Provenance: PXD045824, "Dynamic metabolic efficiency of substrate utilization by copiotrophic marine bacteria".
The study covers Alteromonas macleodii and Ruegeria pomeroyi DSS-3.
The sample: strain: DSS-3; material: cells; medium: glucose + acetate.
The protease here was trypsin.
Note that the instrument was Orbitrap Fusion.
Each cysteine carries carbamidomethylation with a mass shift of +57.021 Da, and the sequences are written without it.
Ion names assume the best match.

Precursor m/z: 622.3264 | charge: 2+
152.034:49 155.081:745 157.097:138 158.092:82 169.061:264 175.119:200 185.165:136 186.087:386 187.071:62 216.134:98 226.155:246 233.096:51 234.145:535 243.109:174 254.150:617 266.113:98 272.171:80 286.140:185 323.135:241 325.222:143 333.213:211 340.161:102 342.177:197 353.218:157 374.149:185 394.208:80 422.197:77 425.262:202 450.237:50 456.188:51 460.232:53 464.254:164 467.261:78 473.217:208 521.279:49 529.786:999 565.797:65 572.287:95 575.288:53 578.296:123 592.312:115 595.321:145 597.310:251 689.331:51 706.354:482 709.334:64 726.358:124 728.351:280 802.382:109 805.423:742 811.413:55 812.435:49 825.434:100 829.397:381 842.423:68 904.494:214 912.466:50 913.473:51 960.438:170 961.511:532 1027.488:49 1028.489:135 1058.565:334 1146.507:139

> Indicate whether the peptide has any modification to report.
No, there is none to report.

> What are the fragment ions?
234.145 y2 +SK | 333.213 y3 +V | 464.254 y4 +M | 592.312 y5 +Q | 706.354 y6 +N | 805.423 y7 +V | 904.494 y8 +V | 961.511 y9 +G | 1058.565 y10 +P | 529.786 y10^2 | 186.087 b2 +AN | 340.161 b4 +PG | 216.134 y2-H2O | 575.288 y5-NH3 | 689.331 y6-NH3 | 394.208 y7-H2O^2 | 578.296 y11-NH3^2 | 169.061 b2-NH3 | 266.113 b3-NH3 | 323.135 b4-NH3 | 158.092 a2 | 155.081 internal PG | 243.109 internal NQ | 254.150 internal PGV | 342.177 internal VNQ | 353.218 internal PGVV | 374.149 internal NQM | 467.261 internal PGVVN | 473.217 internal VNQM | 595.321 internal PGVVNQ

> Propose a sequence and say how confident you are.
{"ANPGVVNQMVSK": "confident"}
Another precursor seems to contribute: VGEMTMGDHLR/2 at m/z 623.29, with 157.097 b2 | 175.119 y1 | 286.140 b3 | 425.262 y3 | 597.310 y5 | 728.351 y6 | 829.397 y7 | 960.438 y8 | 1146.507 y10